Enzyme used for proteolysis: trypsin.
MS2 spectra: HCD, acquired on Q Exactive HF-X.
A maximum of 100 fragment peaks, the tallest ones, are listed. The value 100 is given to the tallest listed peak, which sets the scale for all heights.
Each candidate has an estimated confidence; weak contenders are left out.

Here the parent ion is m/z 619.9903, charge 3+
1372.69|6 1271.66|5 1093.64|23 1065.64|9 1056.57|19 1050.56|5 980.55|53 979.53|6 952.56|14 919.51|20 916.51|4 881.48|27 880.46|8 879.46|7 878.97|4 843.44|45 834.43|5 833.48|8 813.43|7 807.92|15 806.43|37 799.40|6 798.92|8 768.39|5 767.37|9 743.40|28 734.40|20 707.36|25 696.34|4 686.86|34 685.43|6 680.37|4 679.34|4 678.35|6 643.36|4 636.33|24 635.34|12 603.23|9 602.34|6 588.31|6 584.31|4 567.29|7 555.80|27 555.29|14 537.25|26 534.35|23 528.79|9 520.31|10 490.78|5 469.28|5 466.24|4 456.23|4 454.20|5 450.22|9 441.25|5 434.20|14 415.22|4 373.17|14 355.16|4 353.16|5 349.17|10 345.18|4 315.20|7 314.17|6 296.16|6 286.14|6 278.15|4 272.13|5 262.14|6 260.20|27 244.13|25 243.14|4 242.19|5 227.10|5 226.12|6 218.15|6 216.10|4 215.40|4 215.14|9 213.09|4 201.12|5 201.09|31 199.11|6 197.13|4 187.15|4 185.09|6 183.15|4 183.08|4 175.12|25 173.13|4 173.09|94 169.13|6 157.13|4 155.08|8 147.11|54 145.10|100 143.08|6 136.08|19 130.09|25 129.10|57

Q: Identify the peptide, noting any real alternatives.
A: TAAEITSQHIVAVSTSDK (high, 99%)

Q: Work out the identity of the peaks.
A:
y1-H2O 129.10
y1-NH3 130.09
int. AA 143.08
a2 145.10
y1 147.11
b2-H2O 155.08
b2 173.09
int. AE-H2O 183.08
int. IT-CO 187.15
int. IT-H2O 197.13
int. AE 201.09
int. IT 215.14
int. SQ 216.10
b3-H2O 226.12
int. EI 243.14
b3 244.13
y2 262.14
int. AAE 272.13
int. AEI-H2O 296.16
int. AEI 314.17
y7-H2O²⁺ 345.18
y3 349.17
int. SQH 353.16
b4-H2O 355.16
b4 373.17
int. AEIT 415.22
y4 450.22
int. TSQH 454.20
int. SQHI 466.24
y10²⁺ 528.79
y5 537.25
y13-NH3²⁺ 678.35
y13²⁺ 686.86
y7 707.36
y14²⁺ 743.40
b16²⁺ 798.92
y15-NH3²⁺ 799.40
y8 806.43
y15²⁺ 807.92
y16-H2O²⁺ 834.43
y16²⁺ 843.44
y17²⁺ 878.97
y9 919.51
y10 1056.57
y12 1271.66

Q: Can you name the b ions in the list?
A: b2, b3, b4 and b16.

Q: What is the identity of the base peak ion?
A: Identity of m/z 145.10: a2 - the first 2 residues (TA), charge 1+, minus CO.

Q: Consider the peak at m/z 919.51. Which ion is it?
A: m/z 919.51 is assigned as y9, that is, the last 9 residues (IVAVSTSDK), charge 1+.